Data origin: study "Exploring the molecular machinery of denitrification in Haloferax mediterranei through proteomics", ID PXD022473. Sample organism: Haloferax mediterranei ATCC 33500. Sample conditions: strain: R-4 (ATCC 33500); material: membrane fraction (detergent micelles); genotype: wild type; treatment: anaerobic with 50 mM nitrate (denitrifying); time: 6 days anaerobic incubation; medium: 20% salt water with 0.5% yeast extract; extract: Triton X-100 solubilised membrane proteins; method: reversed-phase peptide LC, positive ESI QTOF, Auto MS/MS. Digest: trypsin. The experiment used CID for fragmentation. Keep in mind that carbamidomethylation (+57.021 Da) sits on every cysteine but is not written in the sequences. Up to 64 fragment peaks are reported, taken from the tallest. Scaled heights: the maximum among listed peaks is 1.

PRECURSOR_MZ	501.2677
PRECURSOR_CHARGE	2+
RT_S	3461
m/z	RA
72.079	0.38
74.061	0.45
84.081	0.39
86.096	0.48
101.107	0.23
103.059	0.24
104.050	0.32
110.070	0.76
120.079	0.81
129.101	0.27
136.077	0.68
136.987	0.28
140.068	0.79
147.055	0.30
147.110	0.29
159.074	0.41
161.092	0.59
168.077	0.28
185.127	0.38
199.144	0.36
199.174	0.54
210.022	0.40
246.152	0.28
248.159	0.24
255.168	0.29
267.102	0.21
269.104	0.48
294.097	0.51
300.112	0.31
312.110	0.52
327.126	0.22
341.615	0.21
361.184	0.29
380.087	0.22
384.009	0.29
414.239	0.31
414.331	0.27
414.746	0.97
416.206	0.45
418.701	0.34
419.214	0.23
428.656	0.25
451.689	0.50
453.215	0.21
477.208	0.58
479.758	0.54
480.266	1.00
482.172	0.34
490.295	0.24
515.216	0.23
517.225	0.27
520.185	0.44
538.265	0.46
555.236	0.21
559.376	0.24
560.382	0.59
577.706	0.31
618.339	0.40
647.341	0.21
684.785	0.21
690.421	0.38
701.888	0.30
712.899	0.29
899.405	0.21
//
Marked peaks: 110.070 [immonium H] | 312.110 [b2] | 294.097 [b2-H2O] | 86.096 [immonium L/I] | 84.081 [immonium K-NH3] | 72.079 [immonium V] | 690.421 [y6] | 104.050 [immonium M] | 414.239 [y7 2+] | 147.055 [a1] | 147.110 [y1] | 129.101 [y1-H2O] | 559.376 [y5] | 248.159 [y2] | 419.214 [b7-H2O 2+] | 101.107 [immonium K]
Ranking: {"(+43.01)-MHMVVLTK": "uncertain, 50%", "something unlisted": "uncertain, 50%"}
Precursor neutral mass: 1000.521 Da